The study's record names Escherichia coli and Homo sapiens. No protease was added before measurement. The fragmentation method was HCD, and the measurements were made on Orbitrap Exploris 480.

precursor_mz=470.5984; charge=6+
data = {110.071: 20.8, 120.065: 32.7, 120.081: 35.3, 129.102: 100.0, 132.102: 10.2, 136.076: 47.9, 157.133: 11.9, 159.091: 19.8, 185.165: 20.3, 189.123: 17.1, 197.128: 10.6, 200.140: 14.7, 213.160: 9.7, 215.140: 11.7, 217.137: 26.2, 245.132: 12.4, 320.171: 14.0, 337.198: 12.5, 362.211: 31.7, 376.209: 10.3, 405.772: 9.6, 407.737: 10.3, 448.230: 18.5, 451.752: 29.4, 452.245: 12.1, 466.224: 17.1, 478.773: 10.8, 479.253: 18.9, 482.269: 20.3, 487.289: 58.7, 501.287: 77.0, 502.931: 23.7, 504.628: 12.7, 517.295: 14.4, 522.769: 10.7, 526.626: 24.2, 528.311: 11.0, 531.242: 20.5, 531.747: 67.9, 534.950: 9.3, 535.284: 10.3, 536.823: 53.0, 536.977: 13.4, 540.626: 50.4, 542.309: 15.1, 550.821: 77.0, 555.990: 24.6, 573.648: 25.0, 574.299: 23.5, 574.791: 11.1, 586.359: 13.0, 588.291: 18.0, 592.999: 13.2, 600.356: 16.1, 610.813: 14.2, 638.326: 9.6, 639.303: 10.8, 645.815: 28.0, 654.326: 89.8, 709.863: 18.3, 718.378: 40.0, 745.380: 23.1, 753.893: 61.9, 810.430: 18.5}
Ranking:
  RYQLQRGVVVLAKSYNEQRIRQN (99%)
PTMs: none | Chemical formula: C122H204N42O35 | Calculated monoisotopic mass: 2817.5474 Da | Mass error: -0.2 ppm | Intensity explained: 47% | Backbone bonds with an ion: 11 of 22 | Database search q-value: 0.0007 | Measured neutral mass: 2817.547 Da | Residues whose order the peaks leave open: R1-Y2, L4-G7, Y15-E17, Q18-N23
Fragment assignments: y6(2+) 407.737, y9(2+) 610.813, y10(2+) 654.326, y11(2+) 718.378, y11(3+) 479.253, y12(2+) 753.893, y12(3+) 502.931, y13(2+) 810.430, y13(3+) 540.626, y14(3+) 573.648, b2 320.171, b3 448.230, b7(2+) 451.752, b8(2+) 501.287, b9(2+) 550.821, b10(2+) 600.356, y10-NH3(2+) 645.815, y11-NH3(2+) 709.863, y12-NH3(2+) 745.380, b9-NH3(2+) 542.309, int VL-CO 185.165, int AK 200.140, int VL 213.160, imm Y 136.076